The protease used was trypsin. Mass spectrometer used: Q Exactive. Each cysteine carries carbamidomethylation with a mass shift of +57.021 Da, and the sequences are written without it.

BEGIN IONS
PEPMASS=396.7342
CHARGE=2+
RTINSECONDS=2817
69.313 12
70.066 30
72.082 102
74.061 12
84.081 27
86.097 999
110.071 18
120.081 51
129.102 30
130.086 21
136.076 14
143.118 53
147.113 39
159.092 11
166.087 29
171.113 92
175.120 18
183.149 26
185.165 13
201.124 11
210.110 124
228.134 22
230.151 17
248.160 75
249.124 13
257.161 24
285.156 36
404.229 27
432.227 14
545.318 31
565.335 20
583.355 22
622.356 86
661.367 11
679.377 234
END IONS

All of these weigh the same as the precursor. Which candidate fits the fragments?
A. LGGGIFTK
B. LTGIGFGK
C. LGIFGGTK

The peptide is LGGGIFTK (A).

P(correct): 99%
Fragment ions: immonium T (74.061), immonium K-NH3 (84.081), immonium L/I (86.097), immonium F (120.081), y1-H2O (129.102), y1-NH3 (130.086), a2 (143.118), y1 (147.113), b2 (171.113), b3 (228.134), y2-H2O (230.151), y2 (248.160), internal-FT (249.124), a4 (257.161), b4 (285.156), y5 (565.335), y6 (622.356), y7-H2O (661.367), y7 (679.377)